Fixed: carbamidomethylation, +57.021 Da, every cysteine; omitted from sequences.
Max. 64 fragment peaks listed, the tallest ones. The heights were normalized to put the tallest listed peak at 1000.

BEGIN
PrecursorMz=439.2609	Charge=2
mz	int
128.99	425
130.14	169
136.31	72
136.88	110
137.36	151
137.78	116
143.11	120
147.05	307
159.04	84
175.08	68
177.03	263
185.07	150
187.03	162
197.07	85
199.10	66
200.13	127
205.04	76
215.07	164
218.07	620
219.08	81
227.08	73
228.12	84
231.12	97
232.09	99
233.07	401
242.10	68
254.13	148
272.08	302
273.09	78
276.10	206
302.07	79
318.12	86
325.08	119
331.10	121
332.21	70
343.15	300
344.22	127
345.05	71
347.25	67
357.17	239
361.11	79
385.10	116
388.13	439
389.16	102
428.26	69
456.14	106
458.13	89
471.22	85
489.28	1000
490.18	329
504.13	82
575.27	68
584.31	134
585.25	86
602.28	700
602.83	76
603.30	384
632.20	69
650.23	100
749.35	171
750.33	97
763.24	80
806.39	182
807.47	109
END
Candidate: AGFLTGIAK, very high, 99%
Theoretical neutral mass: 876.5069 Da | Backbone bonds with an ion: 8 of 8 | Protein match: Aconitate hydratase B (Tery_0664, Q118H1) | Protein positions: 65-73 | Species: Trichodesmium erythraeum | Neutral mass: 876.507 Da | Residues the ladder does not order: none
Fragment ions:
- 147.05: y1
- 218.07: y2
- 331.10: y3
- 388.13: y4
- 489.28: y5
- 602.28: y6
- 749.35: y7
- 806.39: y8
- 128.99: b2
- 276.10: b3
- 200.13: y2-H2O
- 471.22: y5-H2O
- 584.31: y6-H2O
- 361.11: a4
- 750.33: y7 M+1
- 807.47: y8 M+1

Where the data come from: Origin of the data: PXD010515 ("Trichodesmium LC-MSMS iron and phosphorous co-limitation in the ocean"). The sample derives from Trichodesmium erythraeum IMS101. The sample: strain: IMS101. The protease used was trypsin. Spectra from Orbitrap Fusion. MS2 resolution: low (0.5 m/z tolerance).